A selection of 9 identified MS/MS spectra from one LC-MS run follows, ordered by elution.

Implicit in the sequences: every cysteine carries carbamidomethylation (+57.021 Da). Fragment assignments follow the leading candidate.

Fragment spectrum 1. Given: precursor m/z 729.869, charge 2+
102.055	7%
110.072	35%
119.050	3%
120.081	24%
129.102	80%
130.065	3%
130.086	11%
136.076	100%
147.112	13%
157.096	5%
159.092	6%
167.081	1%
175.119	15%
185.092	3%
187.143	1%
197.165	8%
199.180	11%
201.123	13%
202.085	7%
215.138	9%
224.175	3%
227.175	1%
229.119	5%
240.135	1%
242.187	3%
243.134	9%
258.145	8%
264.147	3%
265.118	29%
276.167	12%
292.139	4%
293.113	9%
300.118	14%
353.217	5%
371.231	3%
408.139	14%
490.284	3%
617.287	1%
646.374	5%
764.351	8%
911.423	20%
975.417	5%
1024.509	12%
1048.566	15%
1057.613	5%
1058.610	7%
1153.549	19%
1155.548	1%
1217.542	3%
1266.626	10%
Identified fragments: 102.055 (imm. E), 120.081 (imm. F), 175.119 (y1), 224.175 (b2-H2O), 242.187 (b2), 276.167 (y2), 353.217 (b3-H2O), 371.231 (b3), 617.287 (y5-CH4SO), 911.423 (y7-CH4SO), 975.417 (y7), 1024.509 (y8-CH4SO), 1153.549 (y9-CH4SO), 1217.542 (y9), 1266.626 (b10-H2O)
Putative peptide: KLEIFFM[Oxidation]EETR
Chance of being right: 90%
Likely also present: YEDLESNPGHPFSAGVTLEK [z=3] - 147.112 (y1), 293.113 (b2), 408.139 (b3), 490.284 (y4), 646.374 (y6), 1048.566 (y10)

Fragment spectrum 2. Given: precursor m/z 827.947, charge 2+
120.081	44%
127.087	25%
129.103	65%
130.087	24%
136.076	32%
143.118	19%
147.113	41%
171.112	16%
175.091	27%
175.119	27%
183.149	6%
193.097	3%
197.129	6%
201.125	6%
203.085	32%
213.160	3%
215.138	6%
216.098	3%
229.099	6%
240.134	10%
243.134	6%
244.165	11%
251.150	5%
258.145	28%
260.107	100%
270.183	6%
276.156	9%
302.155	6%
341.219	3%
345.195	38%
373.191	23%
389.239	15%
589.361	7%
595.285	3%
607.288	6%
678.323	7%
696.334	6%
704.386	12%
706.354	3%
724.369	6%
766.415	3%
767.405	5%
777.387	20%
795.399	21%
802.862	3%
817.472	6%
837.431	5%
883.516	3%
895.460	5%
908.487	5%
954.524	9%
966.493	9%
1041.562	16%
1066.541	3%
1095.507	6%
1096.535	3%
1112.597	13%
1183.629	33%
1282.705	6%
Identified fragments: 129.103 (y1-H2O), 130.087 (y1-NH3), 143.118 (int GL-CO), 147.113 (y1), 171.112 (int GL), 175.091 (a2), 201.125 (int TV), 203.085 (b2), 213.160 (int LV), 215.138 (int LE-CO), 243.134 (int LE), 251.150 (int HL), 258.145 (y2-H2O), 260.107 (b3), 270.183 (int GLV), 276.156 (y2), 302.155 (int MGL), 341.219 (int GLVA), 345.195 (a4), 373.191 (b4), 389.239 (y3), 589.361 (y5), 704.386 (y6), 817.472 (y7), 954.524 (y8), 1041.562 (y9), 1066.541 (b11), 1112.597 (y10), 1183.629 (y11), 1282.705 (y12)
Putative peptide: AMGLVAASHLDTVLEK
Chance of being right: 99%

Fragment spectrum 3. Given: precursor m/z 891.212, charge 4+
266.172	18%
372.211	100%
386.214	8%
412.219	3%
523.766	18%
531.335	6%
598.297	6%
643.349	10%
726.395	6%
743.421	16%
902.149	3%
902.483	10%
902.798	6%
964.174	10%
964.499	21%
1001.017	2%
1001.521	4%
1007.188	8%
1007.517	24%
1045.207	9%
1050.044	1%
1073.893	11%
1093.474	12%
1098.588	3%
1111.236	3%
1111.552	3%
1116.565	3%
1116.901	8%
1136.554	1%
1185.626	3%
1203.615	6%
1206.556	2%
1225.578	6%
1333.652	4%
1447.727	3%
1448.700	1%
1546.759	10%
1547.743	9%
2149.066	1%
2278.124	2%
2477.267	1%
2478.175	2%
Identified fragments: 266.172 (y4++), 372.211 (y6++), 412.219 (b4-H2O), 523.766 (y9++), 531.335 (y4), 726.395 (y6-NH3), 743.421 (y6), 902.149 (y26+++), 964.174 (y27+++), 1001.017 (y19++), 1007.188 (y28+++), 1007.517 (y28+++ 13C), 1050.044 (b20-NH3++), 1073.893 (y30+++), 1116.565 (y31+++), 1116.901 (y31+++ 13C), 1203.615 (y23++), 1333.652 (y12), 1447.727 (b13-NH3)
Putative peptide: LTQSLEWAARPNPPPSSVAILTADTSDPDSLRR
Chance of being right: 90%

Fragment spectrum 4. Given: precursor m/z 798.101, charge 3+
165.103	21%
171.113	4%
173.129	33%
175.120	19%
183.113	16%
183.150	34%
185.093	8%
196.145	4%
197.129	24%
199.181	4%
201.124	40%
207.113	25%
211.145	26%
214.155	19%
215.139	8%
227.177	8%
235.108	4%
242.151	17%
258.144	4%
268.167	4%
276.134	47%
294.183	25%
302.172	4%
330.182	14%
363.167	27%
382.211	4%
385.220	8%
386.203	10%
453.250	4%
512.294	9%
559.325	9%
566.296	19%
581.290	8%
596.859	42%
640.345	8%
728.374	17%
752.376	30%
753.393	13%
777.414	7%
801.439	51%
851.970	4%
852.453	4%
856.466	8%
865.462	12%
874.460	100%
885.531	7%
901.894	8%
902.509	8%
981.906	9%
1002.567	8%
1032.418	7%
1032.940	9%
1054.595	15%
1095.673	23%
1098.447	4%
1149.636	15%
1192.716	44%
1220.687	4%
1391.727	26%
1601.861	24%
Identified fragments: 173.129 (a2), 183.113 (b2-H2O), 201.124 (b2), 268.167 (int PLG), 294.183 (y2), 330.182 (b3-H2O), 363.167 (int SFQ), 382.211 (int PLGN), 453.250 (int PLGNA), 512.294 (y4), 581.290 (int PHQAF), 640.345 (y5), 777.414 (y6), 801.439 (y14++), 851.970 (y15++), 874.460 (y7), 1002.567 (y8), 1149.636 (y9), 1220.687 (y10), 1391.727 (y12), 1601.861 (y14)
Putative peptide: LSFQLTTPLGNAFKPHQAFFK
Chance of being right: 99%

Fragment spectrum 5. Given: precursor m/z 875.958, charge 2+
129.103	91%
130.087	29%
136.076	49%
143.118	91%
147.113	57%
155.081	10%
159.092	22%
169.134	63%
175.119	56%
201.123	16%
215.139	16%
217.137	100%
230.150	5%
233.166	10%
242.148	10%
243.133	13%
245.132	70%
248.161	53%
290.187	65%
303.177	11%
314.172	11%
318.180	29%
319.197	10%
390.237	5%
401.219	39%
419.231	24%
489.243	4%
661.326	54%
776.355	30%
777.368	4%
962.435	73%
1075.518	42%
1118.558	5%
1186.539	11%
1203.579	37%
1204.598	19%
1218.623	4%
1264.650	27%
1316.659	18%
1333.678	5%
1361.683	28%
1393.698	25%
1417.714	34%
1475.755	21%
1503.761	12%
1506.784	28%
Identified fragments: 129.103 (y1-H2O), 130.087 (y1-NH3), 147.113 (y1), 217.137 (a2), 230.150 (y2-H2O), 245.132 (b2), 248.161 (y2), 314.172 (int LEA), 319.197 (y3), 390.237 (y4), 777.368 (y7-H2O), 1264.650 (y11), 1333.678 (a11), 1361.683 (b11), 1393.698 (y12), 1475.755 (a13), 1503.761 (b13), 1506.784 (y13)
Putative peptide: IMLEAIEREFEAATK
Chance of being right: 99%

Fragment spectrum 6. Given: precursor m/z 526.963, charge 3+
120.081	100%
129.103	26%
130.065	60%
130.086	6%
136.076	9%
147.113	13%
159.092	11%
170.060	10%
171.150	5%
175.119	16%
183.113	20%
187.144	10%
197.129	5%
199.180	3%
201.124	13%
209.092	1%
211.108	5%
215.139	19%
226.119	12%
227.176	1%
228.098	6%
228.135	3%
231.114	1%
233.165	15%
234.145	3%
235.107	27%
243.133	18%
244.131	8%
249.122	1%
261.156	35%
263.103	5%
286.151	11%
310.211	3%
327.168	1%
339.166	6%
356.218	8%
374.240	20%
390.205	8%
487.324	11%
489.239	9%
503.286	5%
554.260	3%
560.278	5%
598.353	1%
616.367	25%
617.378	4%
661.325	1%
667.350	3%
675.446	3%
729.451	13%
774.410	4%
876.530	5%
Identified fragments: 120.081 (imm. F), 129.103 (y1-H2O), 130.086 (y1-NH3), 147.113 (y1), 183.113 (int VT-H2O), 187.144 (int TL-CO), 197.129 (int TL-H2O), 199.180 (int IL-CO), 201.124 (int VT), 215.139 (int TL), 227.176 (int IL), 228.098 (b3-H2O), 228.135 (int LN), 243.133 (int IE), 244.131 (y2-NH3), 261.156 (y2), 356.218 (int IEI), 374.240 (y3), 390.205 (int FIE), 487.324 (y4), 503.286 (int LFIE), 598.353 (y5-H2O), 616.367 (y5), 729.451 (y6)
Putative peptide: GSTGSVTLFIEILNK
Chance of being right: 99%

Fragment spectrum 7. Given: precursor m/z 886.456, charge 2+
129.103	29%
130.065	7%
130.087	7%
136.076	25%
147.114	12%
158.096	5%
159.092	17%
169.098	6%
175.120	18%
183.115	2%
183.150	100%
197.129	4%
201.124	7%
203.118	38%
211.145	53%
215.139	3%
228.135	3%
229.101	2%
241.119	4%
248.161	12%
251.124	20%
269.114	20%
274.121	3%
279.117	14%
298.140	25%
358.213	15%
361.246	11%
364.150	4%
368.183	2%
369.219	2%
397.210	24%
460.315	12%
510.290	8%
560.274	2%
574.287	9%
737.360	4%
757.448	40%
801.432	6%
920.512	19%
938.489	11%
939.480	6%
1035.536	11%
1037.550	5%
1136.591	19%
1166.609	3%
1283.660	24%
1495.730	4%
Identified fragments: 129.103 (y1-H2O), 130.087 (y1-NH3), 136.076 (imm. Y), 147.114 (y1), 248.161 (y2), 251.124 (a2), 279.117 (b2), 298.140 (int PAE), 358.213 (int PIF), 361.246 (y3), 364.150 (int FTD), 397.210 (int PAEV), 460.315 (y4), 574.287 (int PIFTD), 757.448 (y7), 920.512 (y8), 1035.536 (y9), 1136.591 (y10), 1283.660 (y11)
Putative peptide: FMPIFTDYPAEVLTK
Chance of being right: 99%

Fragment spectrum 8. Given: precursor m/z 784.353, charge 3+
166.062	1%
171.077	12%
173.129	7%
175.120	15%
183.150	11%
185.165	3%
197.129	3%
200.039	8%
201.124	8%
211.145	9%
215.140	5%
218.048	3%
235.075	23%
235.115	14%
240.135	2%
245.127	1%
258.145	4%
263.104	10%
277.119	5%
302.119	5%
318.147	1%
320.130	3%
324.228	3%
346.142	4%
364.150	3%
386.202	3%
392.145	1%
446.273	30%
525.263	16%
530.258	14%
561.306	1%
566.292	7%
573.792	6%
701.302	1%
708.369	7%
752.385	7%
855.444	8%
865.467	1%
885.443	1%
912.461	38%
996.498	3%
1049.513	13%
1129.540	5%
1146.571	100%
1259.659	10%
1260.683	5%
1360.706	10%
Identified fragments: 171.077 (b2-CH4SO), 173.129 (int IS-CO), 175.120 (y1), 183.150 (int LP-CO), 197.129 (int TL-H2O), 201.124 (int IS), 211.145 (int LP), 215.140 (int TL), 235.075 (b2), 245.127 (y2-NH3), 263.104 (int FD), 277.119 (int FE), 302.119 (int SMT-H2O), 318.147 (b3-CH4SO), 320.130 (int SMT), 346.142 (int FES-H2O), 364.150 (int FES), 392.145 (int DFE), 446.273 (y4), 525.263 (y9++), 561.306 (y5), 573.792 (y10++), 701.302 (int PHGFFD), 708.369 (y6), 855.444 (y7), 912.461 (y8), 1049.513 (y9), 1129.540 (y10-NH3), 1146.571 (y10), 1259.659 (y11), 1360.706 (y12)
Putative peptide: SM[Oxidation]FDFESMTLPHGFFDAISR
Chance of being right: 98%

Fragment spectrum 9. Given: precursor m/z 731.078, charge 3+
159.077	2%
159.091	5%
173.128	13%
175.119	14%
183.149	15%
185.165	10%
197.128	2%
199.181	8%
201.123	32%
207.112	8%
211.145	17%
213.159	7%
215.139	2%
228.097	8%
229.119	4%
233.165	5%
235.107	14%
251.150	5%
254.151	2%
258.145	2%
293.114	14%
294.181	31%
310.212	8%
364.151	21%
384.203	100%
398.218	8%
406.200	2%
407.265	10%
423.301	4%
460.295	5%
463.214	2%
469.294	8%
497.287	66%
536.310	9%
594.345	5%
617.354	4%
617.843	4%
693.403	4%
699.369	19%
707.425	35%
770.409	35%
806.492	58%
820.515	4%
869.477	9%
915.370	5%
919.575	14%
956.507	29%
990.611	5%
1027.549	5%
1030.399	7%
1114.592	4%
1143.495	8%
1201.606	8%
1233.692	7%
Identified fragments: 159.077 (int AS), 183.149 (int IP-CO), 185.165 (int IV-CO), 207.112 (int AY-CO), 211.145 (int IP), 213.159 (int IV), 235.107 (int AY), 251.150 (int HI), 258.145 (int ASV), 293.114 (int YE), 294.181 (y2), 310.212 (int PIV), 364.151 (int AYE), 384.203 (b3), 398.218 (int FHI), 406.200 (int YEI), 407.265 (y3), 460.295 (b8++), 469.294 (a4), 497.287 (b4), 536.310 (y4), 594.345 (b5), 699.369 (y5), 707.425 (b6), 770.409 (y6), 806.492 (b7), 869.477 (y7), 919.575 (b8), 956.507 (y8), 990.611 (b9), 1027.549 (y9), 1114.592 (y10), 1201.606 (y11)
Putative peptide: VFHIPIVLASSASVAYEIFK
Chance of being right: 99%

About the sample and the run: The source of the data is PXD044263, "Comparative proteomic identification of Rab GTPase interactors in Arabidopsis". Sample origin: Arabidopsis thaliana. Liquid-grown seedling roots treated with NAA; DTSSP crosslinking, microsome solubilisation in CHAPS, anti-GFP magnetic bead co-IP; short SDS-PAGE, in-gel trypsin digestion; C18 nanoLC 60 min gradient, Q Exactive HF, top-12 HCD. Sample details: strain: Col-0; material: roots; treatment: naphthyl acetic acid; dose: 5 µM; time: 3 days after treatment (17 days growth); medium: 0.3x Murashige and Skoog, 1% sucrose, liquid; extract: anti-GFP co-immunoprecipitation of crosslinked microsomes. The enzyme used for digestion was trypsin.